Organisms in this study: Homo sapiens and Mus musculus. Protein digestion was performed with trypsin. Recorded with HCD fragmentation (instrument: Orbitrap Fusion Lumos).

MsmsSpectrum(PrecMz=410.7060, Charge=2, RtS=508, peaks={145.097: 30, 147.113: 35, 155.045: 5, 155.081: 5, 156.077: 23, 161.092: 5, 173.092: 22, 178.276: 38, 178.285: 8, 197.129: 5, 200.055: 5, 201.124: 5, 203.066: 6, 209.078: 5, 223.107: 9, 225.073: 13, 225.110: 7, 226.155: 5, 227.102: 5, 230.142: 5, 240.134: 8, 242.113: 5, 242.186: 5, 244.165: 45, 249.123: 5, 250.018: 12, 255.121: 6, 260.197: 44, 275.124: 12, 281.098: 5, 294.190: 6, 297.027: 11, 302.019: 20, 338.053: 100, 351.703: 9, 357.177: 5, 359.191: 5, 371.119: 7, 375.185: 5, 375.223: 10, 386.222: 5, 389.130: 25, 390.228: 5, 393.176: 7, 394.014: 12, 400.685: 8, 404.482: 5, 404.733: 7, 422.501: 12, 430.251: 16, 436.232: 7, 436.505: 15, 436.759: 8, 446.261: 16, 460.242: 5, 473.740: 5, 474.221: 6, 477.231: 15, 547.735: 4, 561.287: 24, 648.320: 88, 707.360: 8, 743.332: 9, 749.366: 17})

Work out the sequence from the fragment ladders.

The 2+ precursor ion, m/z 410.7060, has neutral mass 819.397 Da.

Here is the y series, read from the C-terminus and starting from water plus a proton (19.018):
y1 147.113: +128.095 = K
y2 260.197: +113.084 = L/I
y3 375.223: +115.026 = D
y4 446.261: +71.038 = A
y5 561.287: +115.026 = D
y6 648.320: +87.033 = S
y7 749.366: +101.046 = T
From the final y ion to the whole peptide (MH+): 71.04 = A

Sequence matched: ATSDADLK (theoretical mass 819.397 Da). Telling L from I takes more than these masses.

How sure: near certain, 99%
Annotated peaks: a2 (145.097), y1 (147.113), b2-H2O (155.081), b2 (173.092), b3-H2O (242.113), y2-H2O (242.186), y2 (260.197), y7++ (375.185), y3 (375.223), internal SDAD (389.130), y4 (446.261), y5 (561.287), y6 (648.320), y7 (749.366)